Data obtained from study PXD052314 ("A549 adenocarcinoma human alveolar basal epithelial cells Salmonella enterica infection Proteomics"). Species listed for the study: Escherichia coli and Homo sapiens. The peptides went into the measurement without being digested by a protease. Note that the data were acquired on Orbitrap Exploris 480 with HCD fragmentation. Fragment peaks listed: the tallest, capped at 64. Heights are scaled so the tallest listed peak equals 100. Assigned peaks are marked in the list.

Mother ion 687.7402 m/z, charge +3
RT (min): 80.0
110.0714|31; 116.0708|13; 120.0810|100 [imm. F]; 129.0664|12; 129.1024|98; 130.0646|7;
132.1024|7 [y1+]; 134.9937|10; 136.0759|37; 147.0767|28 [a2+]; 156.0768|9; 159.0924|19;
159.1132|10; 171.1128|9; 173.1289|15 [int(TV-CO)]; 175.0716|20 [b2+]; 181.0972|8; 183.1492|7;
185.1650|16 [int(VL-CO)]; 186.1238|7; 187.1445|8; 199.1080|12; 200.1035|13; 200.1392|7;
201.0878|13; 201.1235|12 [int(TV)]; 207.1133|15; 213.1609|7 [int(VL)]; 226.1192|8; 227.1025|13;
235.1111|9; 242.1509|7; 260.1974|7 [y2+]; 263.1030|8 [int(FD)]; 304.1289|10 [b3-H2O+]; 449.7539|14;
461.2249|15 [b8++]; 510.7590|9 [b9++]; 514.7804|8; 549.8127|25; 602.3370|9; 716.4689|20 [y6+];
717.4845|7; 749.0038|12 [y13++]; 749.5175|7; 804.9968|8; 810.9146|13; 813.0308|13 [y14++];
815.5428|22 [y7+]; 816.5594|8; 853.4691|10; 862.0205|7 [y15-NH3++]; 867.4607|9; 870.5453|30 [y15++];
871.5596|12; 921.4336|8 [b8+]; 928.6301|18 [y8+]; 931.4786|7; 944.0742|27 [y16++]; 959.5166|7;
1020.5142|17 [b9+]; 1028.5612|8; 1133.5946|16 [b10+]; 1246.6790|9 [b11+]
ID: SSFDQTVRVLIVTKLNKI
P(correct): 99%
Chemical formula: C93H161N25O27 | Monoisotopic mass: 2060.1994 Da | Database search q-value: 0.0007 | From protein: Dynein axonemal assembly factor 10 (DNAAF10, Q96MX6) | Measured neutral mass: 2060.199 Da | Order not fixed by the main ion series: T6-R8, T13-N16